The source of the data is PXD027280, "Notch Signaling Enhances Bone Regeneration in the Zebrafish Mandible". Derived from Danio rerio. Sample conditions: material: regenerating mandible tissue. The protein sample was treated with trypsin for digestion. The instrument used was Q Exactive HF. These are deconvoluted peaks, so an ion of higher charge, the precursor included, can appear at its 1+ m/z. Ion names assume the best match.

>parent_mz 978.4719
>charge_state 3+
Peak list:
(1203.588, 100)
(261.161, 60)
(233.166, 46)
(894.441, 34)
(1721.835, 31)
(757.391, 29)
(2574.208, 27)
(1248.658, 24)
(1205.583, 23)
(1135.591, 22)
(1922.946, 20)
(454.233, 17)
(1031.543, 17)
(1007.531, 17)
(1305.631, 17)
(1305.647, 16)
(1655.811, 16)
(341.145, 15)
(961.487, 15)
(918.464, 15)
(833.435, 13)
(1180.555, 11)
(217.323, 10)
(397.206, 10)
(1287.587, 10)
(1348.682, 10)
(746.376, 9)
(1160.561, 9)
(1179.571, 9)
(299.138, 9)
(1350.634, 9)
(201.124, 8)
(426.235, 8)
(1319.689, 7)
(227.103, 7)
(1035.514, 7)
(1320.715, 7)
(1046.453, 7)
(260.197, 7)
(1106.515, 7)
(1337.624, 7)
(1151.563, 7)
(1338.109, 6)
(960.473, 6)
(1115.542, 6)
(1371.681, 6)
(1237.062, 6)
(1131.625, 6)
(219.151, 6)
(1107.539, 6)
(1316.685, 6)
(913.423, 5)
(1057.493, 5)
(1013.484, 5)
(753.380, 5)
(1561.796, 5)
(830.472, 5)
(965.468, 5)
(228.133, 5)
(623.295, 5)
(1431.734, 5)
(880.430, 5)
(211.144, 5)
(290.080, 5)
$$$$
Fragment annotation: 201.124 int(VT); 233.166 a2; 260.197 y2; 261.161 b2; 290.080 int(EC[Carbamidomethyl]); 757.391 y7; 894.441 y8; 961.487 y17^2+; 1007.531 y9; 1106.515 y19-NH3^2+; 1135.591 y10; 1179.571 y20^2+; 1237.062 y21^2+; 1248.658 y11; 1287.587 y22^2+; 1319.689 y12; 1337.624 b23^2+; 1561.796 y14; 1721.835 y15; 2574.208 y22
Putative peptide: LFVTDEC[Carbamidomethyl]FSIC[Carbamidomethyl]NQALQIHGGYGYLK, 99%
Modifications: carbamidomethylation on C7 and carbamidomethylation on C11; Monoisotopic mass: 2932.3888 Da; Error: +1.7 ppm; Matched intensity: 43%; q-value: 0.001; Source protein: Isobutyryl-CoA dehydrogenase, mitochondrial (acad8, Q7ZYY0); Protein's organism: Danio rerio; Order not fixed by the main ion series: L1-F2, E6-F8, S9-I10, N12-Q13, G19-Y23, L24-K25